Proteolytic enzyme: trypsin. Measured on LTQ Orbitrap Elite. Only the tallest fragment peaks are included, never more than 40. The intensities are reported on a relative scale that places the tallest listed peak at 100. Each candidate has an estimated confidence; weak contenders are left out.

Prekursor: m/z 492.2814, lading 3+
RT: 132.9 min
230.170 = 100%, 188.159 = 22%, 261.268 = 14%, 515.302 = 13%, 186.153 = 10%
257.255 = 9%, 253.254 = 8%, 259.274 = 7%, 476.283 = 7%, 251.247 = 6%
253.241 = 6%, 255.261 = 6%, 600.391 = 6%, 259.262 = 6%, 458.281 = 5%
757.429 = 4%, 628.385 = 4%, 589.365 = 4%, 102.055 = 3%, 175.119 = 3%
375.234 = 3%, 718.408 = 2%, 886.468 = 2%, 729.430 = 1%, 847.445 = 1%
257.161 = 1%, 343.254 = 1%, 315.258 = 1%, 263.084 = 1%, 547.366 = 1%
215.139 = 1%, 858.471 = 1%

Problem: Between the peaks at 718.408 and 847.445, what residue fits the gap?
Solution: A gap of 129.037 fits glutamate (E), residue mass 129.043.

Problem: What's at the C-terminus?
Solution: Arginine, i.e. R.

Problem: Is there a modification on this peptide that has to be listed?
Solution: Yes, the peptide carries a TMT 6/10/11-plex tag on the N-terminus and deamidation on N2.

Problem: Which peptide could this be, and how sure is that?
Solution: (+229.16)-LN(+0.98)GIEEITTVR
Certainty: very high, 99%
Alternatives: none in contention

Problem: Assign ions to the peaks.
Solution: 175.119 is y1; 375.234 is y3; 476.283 is y4; 589.365 is y5; 718.408 is y6; 847.445 is y7; 343.254 is b1; 458.281 is b2; 515.302 is b3; 628.385 is b4; 757.429 is b5; 886.468 is b6; 257.161 is y2-NH3; 315.258 is a1; 600.391 is a4; 729.430 is a5; 858.471 is a6; 102.055 is imm. E; 230.170 is intact tag

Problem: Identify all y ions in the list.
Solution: y1, y3, y4, y5, y6 and y7.